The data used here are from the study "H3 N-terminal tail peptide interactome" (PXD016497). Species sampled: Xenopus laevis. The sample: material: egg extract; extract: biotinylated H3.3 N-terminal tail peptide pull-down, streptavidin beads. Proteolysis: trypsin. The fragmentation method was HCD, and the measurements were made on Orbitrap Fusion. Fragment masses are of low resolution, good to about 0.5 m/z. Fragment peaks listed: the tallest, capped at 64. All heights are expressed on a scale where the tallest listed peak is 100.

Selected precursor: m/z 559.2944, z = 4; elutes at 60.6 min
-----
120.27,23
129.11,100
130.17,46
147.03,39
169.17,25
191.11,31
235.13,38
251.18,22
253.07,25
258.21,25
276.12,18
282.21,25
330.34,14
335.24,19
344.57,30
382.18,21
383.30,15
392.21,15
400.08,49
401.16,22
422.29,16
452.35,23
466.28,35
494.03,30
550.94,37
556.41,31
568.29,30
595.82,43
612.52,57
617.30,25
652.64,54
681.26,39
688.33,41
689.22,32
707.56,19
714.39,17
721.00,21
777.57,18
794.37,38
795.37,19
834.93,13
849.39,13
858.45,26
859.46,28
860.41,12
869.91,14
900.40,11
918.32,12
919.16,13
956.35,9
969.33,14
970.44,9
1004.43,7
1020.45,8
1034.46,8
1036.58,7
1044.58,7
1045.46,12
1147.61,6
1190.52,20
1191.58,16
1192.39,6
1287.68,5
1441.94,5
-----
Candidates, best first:
- FDHPALLHLGFQGLHEFQK (confidence 99%)
Molecular formula: C106H152N28O26
Calculated monoisotopic mass: 2233.1433 Da
Precursor error: +2.3 ppm
Explained intensity: 58%
Bond coverage: 13 of 18
Observed mass: 2233.148 Da
Residues whose order the peaks leave open: F1-H3, G10-F11, G13-L14, F17-Q18
Peak identities: y1-H2O at 129.11; y1 at 147.03; a2 at 235.13; y4^2 at 276.12; y5^2 at 344.57; b3-H2O at 382.18; b3 at 400.08; y3 at 422.29; b8^2 at 466.28; y8^2 at 494.03; y14^3 at 556.41; b5 at 568.29; y10^2 at 595.82; y16^3 at 612.52; y11^2 at 652.64; b6 at 681.26; y5 at 688.33; y12^2 at 721.00; y13^2 at 777.57; b7 at 794.37; b7 iso1 at 795.37; y7 at 858.45; y15^2 at 869.91; y16^2 at 918.32; y8-NH3 at 969.33; y8-NH3 iso1 at 970.44; y10 at 1190.52; y10 iso1 at 1191.58